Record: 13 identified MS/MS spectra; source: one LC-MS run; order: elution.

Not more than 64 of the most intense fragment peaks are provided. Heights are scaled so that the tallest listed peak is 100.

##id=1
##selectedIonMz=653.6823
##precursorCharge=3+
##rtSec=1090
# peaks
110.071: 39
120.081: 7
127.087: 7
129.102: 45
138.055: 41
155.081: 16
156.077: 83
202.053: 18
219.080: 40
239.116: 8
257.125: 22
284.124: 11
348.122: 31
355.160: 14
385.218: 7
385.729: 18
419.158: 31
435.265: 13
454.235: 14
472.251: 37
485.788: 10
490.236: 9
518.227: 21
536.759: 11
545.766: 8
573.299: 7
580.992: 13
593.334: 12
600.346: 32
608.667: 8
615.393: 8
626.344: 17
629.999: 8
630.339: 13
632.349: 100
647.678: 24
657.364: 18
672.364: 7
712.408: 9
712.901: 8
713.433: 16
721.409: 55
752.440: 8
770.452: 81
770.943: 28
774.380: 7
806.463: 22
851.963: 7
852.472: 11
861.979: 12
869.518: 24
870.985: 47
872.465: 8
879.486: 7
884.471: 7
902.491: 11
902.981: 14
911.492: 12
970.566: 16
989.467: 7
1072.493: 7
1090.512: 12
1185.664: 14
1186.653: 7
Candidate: AM[Oxidation]EAVKQGSATVGLKSKTH
Posterior probability: 0.99
Mass error: -0.2 ppm
Matched intensity: 81%
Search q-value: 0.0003
Protein: Proteasome subunit alpha type-1 (PSMA1, P25786)
Ion assignments: H immonium 110.071, b2-CH4SO 155.081, y1 156.077, b2 219.080, y2-H2O 239.116, y2 257.125, b3-CH4SO 284.124, b3 348.122, b4-CH4SO 355.160, y3 385.218, y7++ 385.729, b4 419.158, y8++ 435.265, y4 472.251, y9++ 485.788, a5 490.236, b5 518.227, b11-H2O++ 536.759, b11++ 545.766, y17+++ 580.992, y12++ 593.334, y5 600.346, y18+++ 629.999, y18+++ 13C 630.339, precursor-CH4SO+++ 632.349, precursor-H2O+++ 647.678, y13++ 657.364, y14-H2O++ 712.408, y14-NH3++ 712.901, y6 713.433, y14++ 721.409, y7-H2O 752.440, y7 770.452, y15++ 770.943, b7 774.380, y16++ 806.463, b17++ 851.963, b17++ 13C 852.472, y17-H2O++ 861.979, y8 869.518, y17++ 870.985, b18++ 902.491, y9 970.566, b10 989.467, b11 1090.512, y12 1185.664

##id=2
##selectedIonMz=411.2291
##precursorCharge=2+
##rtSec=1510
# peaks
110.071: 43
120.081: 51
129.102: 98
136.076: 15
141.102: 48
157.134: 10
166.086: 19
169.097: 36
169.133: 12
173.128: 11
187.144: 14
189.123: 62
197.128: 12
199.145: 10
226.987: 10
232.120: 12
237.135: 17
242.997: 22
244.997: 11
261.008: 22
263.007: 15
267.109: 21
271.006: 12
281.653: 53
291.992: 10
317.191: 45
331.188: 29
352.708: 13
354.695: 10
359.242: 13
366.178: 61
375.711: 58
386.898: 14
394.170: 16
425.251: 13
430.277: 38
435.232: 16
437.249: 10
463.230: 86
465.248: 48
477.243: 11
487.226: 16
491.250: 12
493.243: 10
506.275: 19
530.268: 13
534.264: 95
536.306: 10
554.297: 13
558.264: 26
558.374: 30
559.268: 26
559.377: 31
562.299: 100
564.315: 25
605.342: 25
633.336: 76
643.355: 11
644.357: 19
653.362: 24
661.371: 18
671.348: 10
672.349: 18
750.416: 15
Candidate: APVEHVVA
Posterior probability: 0.99
Mass error: -0.8 ppm
Matched intensity: 47%
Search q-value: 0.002
Protein: RNA-binding protein NOB1 (NOB1, Q9ULX3)
Ion assignments: H immonium 110.071, a2 141.102, b2 169.097, y2 189.123, VEH internal 366.178, y7++ 375.711, y4 425.251, PVEH internal 463.230, VEHV internal 465.248, a5 506.275, b5 534.264, y5 554.297, PVEHV internal 562.299, a6 605.342, b6 633.336, y6 653.362, PVEHVV internal 661.371, y7 750.416

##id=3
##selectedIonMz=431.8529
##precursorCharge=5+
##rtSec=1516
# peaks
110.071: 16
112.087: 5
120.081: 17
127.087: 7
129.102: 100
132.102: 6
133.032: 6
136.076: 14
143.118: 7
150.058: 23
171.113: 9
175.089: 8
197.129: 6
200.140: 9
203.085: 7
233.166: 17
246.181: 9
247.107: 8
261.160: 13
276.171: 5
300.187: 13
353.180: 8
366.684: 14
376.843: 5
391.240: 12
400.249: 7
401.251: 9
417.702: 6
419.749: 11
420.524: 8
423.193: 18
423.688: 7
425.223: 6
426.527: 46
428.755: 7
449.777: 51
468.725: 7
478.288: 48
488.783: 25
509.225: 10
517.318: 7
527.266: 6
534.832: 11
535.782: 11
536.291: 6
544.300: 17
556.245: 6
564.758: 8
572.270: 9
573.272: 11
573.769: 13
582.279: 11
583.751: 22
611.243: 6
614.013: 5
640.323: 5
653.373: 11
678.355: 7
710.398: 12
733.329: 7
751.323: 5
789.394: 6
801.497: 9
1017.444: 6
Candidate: VAKFAAKGEGQLGPAERAKKV
Posterior probability: 0.90
Mass error: +0.4 ppm
Matched intensity: 28%
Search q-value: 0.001
Protein: Elongation factor 2 (EEF2, P13639)
Ion assignments: R-NH3 immonium 112.087, F immonium 120.081, a2 143.118, b2 171.113, y2 246.181, y8+++ 300.187, y7++ 401.251, y8++ 449.777, y9++ 478.288, b5 517.318, y10++ 534.832, b11-NH3++ 535.782, b11++ 544.300, PAERAK internal 653.373, y7 801.497

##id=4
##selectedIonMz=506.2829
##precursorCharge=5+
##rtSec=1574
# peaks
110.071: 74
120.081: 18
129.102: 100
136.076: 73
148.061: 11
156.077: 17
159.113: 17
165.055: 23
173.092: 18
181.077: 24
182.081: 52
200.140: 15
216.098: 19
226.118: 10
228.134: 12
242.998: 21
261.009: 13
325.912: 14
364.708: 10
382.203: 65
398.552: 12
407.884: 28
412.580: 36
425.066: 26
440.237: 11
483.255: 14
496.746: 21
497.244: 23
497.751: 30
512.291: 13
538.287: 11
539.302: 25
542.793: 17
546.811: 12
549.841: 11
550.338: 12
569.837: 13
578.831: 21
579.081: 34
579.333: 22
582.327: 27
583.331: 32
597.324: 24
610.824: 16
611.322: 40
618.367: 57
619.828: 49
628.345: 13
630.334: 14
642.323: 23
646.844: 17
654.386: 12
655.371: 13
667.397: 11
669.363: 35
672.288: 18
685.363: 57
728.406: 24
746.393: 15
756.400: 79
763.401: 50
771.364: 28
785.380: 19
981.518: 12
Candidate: SQKIDRLDGAHAPELTKKVQRH
Posterior probability: 0.90
Mass error: +0.1 ppm
Matched intensity: 24%
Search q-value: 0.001
Protein: Glutaredoxin-3 (GLRX3, O76003)
Ion assignments: H immonium 110.071, y1 156.077, b2 216.098, b6++ 364.708, b11+++ 407.884, y10+++ 412.580, y3 440.237, y4 539.302, b10++ 542.793, y9++ 569.837, b11++ 611.322, y10++ 618.367, b12++ 646.844, y5 667.397, b6 728.406
Probably co-isolated: AIRSAEGAPQKEVY/3 at m/z 506.94, with y1 182.081, y4 538.287, b6 628.345, b7 685.363, b8 756.400, y6 763.401, b10 981.518

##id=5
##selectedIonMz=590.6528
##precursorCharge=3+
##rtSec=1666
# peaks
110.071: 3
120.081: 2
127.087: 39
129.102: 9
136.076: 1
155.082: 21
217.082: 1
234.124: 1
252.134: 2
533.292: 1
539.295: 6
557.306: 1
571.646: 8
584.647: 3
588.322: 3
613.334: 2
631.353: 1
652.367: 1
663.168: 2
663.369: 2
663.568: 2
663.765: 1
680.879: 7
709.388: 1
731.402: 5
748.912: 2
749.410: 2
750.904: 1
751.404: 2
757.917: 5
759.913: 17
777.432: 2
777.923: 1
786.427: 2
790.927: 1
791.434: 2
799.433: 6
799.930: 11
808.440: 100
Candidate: GPPGTGKTLCARAVANRT
Posterior probability: 0.90
Mass error: -0.0 ppm
Matched intensity: 85%
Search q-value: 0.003
Protein: 26S proteasome regulatory subunit 7 (PSMC2, P35998)
Ion assignments: a2 127.087, b2 155.082, b3-H2O 234.124, b3 252.134, y16+++ 539.295, y17+++ 571.646, precursor-H2O+++ 584.647, y11++ 588.322, y6 631.353, y12++ 652.367, y13++ 680.879, y14++ 731.402, y15-H2O++ 750.904, y15-NH3++ 751.404, y15++ 759.913, b9-H2O 791.434, y16-H2O++ 799.433, y16-NH3++ 799.930, y16++ 808.440

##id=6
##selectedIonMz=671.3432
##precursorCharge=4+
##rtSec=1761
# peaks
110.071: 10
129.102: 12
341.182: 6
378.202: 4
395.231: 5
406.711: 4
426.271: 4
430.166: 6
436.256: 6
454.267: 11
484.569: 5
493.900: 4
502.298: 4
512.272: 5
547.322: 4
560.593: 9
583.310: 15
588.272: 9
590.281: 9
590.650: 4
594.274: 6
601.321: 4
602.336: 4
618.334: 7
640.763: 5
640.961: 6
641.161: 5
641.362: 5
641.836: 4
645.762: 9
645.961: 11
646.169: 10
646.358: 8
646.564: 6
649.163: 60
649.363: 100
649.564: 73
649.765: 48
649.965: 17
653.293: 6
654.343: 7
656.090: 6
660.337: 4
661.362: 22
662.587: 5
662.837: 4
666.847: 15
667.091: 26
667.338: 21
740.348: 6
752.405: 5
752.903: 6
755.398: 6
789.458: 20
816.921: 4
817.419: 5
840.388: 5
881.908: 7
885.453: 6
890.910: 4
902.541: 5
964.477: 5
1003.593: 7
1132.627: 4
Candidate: RLNFSHGTHEYHAETIKNVRTAT
Posterior probability: 0.99
Mass error: +0.5 ppm
Matched intensity: 34%
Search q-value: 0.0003
Protein: Pyruvate kinase PKM (PKM, P14618)
Ion assignments: H immonium 110.071, b6++ 378.202, y7++ 395.231, b7++ 406.711, b12+++ 493.900, y9++ 502.298, y5 547.322, b14+++ 560.593, b10++ 590.281, b15+++ 594.274, y11++ 602.336, b5 618.334, y6 661.362, precursor-H2O++++ 666.847, precursor-NH3++++ 667.091, precursor-NH3++++ 13C 667.338, b12++ 740.348, y13++ 752.405, y13++ 13C 752.903, b6 755.398, y7 789.458, y14++ 816.921, y14++ 13C 817.419, b14++ 840.388, b15-H2O++ 881.908, y15++ 885.453, b15++ 890.910, y8 902.541, y17++ 964.477, y9 1003.593, y10 1132.627

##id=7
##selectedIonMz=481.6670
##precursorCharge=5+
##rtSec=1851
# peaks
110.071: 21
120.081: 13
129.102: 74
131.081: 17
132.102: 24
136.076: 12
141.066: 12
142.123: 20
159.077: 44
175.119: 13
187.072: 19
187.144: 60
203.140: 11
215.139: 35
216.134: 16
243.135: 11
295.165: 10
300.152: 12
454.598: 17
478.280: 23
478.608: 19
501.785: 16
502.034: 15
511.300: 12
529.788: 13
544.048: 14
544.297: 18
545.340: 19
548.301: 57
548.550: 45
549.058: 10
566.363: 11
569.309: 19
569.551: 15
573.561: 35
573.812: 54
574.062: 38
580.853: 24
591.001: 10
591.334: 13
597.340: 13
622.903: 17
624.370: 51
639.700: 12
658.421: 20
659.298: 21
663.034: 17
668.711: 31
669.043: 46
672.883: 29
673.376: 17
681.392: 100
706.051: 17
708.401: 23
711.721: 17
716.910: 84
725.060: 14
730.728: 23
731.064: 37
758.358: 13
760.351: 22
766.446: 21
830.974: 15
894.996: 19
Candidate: ITGESKEQVANSAFVERVRKR
Posterior probability: 0.99
Mass error: +0.2 ppm
Matched intensity: 45%
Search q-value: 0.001
Protein: Heat shock protein HSP 90-beta (HSP90AB1, P08238)
Ion assignments: F immonium 120.081, y1 175.119, a2 187.144, b2 215.139, b6-NH3++ 300.152, y11+++ 454.598, y12+++ 478.280, y13+++ 511.300, y8++ 545.340, y9++ 580.853, y10++ 624.370, y16+++ 639.700, y17+++ 668.711, y17+++ 13C 669.043, y11-NH3++ 672.883, y11++ 681.392, y12-NH3++ 708.401, y18+++ 711.721, y12++ 716.910, y19+++ 730.728, y19+++ 13C 731.064, y13++ 766.446, y15++ 894.996

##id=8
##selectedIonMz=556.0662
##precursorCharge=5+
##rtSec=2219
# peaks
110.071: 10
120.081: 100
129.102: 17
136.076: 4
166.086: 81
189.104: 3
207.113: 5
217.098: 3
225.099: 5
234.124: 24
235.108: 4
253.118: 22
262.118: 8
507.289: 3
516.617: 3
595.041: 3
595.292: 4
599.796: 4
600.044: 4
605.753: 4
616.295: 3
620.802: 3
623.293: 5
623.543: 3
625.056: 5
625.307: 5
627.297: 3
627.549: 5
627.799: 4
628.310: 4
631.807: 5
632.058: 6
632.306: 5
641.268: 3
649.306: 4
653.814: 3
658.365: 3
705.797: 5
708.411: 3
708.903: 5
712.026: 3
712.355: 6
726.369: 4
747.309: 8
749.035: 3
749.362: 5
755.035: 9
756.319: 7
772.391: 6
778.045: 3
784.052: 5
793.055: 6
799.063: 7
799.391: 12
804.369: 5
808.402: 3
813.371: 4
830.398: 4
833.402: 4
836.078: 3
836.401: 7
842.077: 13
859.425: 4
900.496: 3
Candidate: NFSHGTHEYHAETIKNVRTATESF
Posterior probability: 0.90
Mass error: -2.0 ppm
Matched intensity: 60%
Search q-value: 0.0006
Protein: Pyruvate kinase PKM (PKM, P14618)
Ion assignments: H immonium 110.071, F immonium 120.081, Y immonium 136.076, y1 166.086, SH internal 225.099, a2 234.124, y2-H2O 235.108, y2 253.118, b2 262.118, b10++ 605.753, b11++ 641.268, b12++ 705.797, b13-H2O++ 747.309, b13++ 756.319, b21+++ 799.063, b21+++ 13C 799.391, b22+++ 842.077

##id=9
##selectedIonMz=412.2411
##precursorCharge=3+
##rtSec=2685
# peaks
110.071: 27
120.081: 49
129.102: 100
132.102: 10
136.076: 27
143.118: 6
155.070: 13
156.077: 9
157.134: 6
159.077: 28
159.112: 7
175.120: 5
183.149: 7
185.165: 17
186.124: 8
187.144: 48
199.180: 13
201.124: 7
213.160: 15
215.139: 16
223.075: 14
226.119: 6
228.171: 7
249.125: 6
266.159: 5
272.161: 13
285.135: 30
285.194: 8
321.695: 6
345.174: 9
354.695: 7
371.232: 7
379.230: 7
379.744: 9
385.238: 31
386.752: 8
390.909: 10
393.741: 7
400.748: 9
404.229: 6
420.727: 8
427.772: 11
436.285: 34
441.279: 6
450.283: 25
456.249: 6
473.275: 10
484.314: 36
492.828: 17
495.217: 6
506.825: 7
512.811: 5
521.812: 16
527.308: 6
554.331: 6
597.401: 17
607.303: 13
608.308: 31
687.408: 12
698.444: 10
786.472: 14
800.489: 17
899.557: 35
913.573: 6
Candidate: KTDKTLVLLM[Oxidation]G
Posterior probability: 0.90
Mass error: +1.0 ppm
Matched intensity: 26%
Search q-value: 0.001
Protein: Profilin-1 (PFN1, P07737)
Ion assignments: y2-CH4SO 159.077, y2 223.075, y3-CH4SO 272.161, b3 345.174, precursor-CH4SO+++ 390.909, b7++ 393.741, b8-H2O++ 441.279, b8++ 450.283, b4-NH3 456.249, b4 473.275, y5-CH4SO 484.314, b9++ 506.825, y6-CH4SO 597.401, b6 687.408, y7-CH4SO 698.444, b7 786.472, b8 899.557

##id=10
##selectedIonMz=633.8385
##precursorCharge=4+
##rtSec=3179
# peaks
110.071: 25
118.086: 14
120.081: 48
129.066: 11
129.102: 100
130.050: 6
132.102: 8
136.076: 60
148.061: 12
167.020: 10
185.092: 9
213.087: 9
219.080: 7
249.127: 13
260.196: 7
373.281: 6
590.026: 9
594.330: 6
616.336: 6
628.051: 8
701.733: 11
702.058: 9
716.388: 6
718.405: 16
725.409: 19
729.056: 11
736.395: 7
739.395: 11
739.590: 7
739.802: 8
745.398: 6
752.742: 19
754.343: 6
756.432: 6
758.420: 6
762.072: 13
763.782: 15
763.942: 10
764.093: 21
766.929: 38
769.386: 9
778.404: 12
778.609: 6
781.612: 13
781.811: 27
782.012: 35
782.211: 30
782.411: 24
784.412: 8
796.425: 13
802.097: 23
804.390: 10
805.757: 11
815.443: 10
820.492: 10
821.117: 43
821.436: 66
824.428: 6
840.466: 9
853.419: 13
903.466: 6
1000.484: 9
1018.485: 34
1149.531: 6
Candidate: AGDDAPRAVFPSIVGRPRHQGVMV
Posterior probability: 0.90
Mass error: +2.7 ppm
Matched intensity: 29%
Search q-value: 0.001
Ion assignments: H immonium 110.071, y1 118.086, F immonium 120.081, b2 129.066, y2 249.127, y19+++ 701.733, y13++ 718.405, y20+++ 725.409, b21+++ 729.056, b8 754.343, y14-NH3++ 758.420, b22+++ 762.072, y14++ 766.929, b16-H2O++ 796.425, y22+++ 802.097, b23+++ 805.757, y15++ 840.466, b9 853.419, b10 1000.484

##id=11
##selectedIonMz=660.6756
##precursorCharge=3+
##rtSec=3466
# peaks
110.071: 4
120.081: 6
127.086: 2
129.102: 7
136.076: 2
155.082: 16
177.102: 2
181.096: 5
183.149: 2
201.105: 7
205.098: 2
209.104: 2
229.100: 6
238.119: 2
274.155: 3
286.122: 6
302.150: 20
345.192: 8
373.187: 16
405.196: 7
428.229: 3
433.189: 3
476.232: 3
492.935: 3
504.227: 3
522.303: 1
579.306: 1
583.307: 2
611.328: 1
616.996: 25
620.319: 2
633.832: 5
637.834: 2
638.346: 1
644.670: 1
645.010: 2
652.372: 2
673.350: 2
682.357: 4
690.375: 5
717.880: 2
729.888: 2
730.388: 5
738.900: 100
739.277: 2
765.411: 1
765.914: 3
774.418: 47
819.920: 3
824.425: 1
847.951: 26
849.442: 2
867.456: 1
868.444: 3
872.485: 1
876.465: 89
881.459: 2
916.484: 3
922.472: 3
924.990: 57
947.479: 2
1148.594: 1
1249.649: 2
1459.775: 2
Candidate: MPGFAPLTSRGSQQYRAL
Posterior probability: 0.99
Mass error: +0.1 ppm
Matched intensity: 85%
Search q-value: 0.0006
Ion assignments: F immonium 120.081, PG-CO internal 127.086, Y immonium 136.076, PG internal 155.082, GF-CO internal 177.102, a2 201.105, GF internal 205.098, b2 229.100, b3 286.122, PGF internal 302.150, PGFA internal 373.187, a4 405.196, b4 433.189, a5 476.232, b5 504.227, y4 522.303, y10++ 583.307, y17+++ 616.996, y11++ 633.832, y12++ 690.375, y13-H2O++ 729.888, y13-NH3++ 730.388, y13++ 738.900, y14-H2O++ 765.411, y14++ 774.418, y15++ 847.951, y16-H2O++ 867.456, y16++ 876.465, y17-NH3++ 916.484, y8 922.472, y17++ 924.990, y13-NH3 1459.775

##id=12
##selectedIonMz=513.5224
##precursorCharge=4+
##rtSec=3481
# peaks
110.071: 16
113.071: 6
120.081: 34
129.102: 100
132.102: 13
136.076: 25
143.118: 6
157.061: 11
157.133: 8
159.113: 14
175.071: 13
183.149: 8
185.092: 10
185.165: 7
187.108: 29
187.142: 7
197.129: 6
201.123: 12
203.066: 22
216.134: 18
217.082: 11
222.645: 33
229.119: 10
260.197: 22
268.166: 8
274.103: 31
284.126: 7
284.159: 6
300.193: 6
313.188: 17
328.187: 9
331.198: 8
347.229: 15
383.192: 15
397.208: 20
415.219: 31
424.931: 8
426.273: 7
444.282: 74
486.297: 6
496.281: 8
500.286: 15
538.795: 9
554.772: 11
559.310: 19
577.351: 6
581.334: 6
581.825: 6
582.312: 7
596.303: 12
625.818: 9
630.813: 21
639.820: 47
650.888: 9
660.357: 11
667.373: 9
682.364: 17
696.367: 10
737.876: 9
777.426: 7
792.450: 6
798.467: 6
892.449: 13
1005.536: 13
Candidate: SDALDKIRYESLTDPSKL
Posterior probability: 0.99
Mass error: +1.1 ppm
Matched intensity: 40%
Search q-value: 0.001
Ion assignments: y1 132.102, Y immonium 136.076, a2 175.071, b2 203.066, y4++ 222.645, y2 260.197, b3 274.103, PSK internal 313.188, y3 347.229, y4-H2O 426.273, y4 444.282, y5 559.310, b10++ 596.303, b11-H2O++ 630.813, b11++ 639.820, y6 660.357, b12++ 696.367, b13-H2O++ 737.876

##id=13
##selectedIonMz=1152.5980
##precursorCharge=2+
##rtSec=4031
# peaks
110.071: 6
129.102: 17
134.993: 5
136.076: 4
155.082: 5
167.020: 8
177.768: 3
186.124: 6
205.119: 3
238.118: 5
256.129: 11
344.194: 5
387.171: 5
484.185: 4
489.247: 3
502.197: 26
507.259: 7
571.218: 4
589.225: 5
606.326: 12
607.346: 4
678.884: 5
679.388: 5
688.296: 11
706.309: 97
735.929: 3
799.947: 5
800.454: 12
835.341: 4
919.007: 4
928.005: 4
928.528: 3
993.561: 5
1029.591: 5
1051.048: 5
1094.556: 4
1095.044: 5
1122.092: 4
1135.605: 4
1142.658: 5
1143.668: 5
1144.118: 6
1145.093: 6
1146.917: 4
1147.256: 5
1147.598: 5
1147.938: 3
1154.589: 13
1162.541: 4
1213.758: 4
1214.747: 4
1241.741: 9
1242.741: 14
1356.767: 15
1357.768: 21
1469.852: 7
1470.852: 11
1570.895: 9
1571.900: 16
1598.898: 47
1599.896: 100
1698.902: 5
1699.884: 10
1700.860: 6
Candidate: TGGKYVPRAVLVDLEPGTMDSV
Posterior probability: 0.90
Mass error: -0.7 ppm
Matched intensity: 58%
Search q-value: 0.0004
Protein: Tubulin beta-4B chain (TUBB4B, P68371)
Ion assignments: Y immonium 136.076, y2 205.119, PGT-H2O internal 238.118, PGT internal 256.129, b4 344.194, PGTM internal 387.171, b5-H2O 489.247, PGTMD internal 502.197, b5 507.259, b6 606.326, b13++ 678.884, b13++ 13C 679.388, y7-H2O 688.296, y7 706.309, b15++ 799.947, y8 835.341, b18-NH3++ 919.007, b10 1029.591, b11 1142.658, b11 13C 1143.668, y11 1162.541, b12 1241.741, b12 13C 1242.741, b13 1356.767, b13 13C 1357.768, b14 1469.852, b14 13C 1470.852, a15 1570.895, a15 13C 1571.900, b15 1598.898, y16 1698.902

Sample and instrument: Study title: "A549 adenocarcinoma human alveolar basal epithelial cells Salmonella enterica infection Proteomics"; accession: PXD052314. The study covers Escherichia coli and Homo sapiens. Recorded for this sample: strain: A549; material: cells. Prep note: protease digestion skipped. Recorded with HCD fragmentation (instrument: Orbitrap Exploris 480).